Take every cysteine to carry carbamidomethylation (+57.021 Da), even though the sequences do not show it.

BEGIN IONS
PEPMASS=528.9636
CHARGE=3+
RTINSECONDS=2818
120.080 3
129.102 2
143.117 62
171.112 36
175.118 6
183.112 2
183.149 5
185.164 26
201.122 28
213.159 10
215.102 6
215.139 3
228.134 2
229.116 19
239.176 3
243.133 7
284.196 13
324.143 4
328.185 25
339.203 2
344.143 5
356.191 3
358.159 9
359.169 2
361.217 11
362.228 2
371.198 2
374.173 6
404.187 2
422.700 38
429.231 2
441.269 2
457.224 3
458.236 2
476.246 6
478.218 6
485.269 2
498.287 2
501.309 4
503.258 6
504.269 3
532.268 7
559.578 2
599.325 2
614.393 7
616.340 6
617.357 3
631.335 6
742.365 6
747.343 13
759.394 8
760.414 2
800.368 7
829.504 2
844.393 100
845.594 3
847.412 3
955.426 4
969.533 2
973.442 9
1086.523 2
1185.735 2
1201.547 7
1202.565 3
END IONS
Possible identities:
1. QVQFIPIQVAQGEK | 90%
Mods: none
Elemental formula: C72H117N19O21
Mass error: +1.2 ppm
Intensity explained: 9%
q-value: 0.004
From protein: Specificity protein transcription factor 3 (sptf-3, Q9XW26)
Order not fixed by the main ion series: Q1-V2, P6-I7, A10-K14
Ion assignments: {"imm. F": 120.080, "y1-18": 129.102, "b2": 228.134, "b3": 356.191, "y7-18^2+": 371.198, "y9^2+": 485.269, "b4": 503.258, "y5": 532.268, "b5": 616.340, "y6": 631.335, "y7-17": 742.365, "y7": 759.394, "y9": 969.533}

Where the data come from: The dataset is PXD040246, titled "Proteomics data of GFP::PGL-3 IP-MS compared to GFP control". The sample under study is from Caenorhabditis elegans. The sample: material: embryos; treatment: heat stress (26 °C); extract: GFP-Trap immunoprecipitation. Enzyme: trypsin. The mass spectrometer used was Orbitrap Exploris 480, with HCD as the fragmentation method.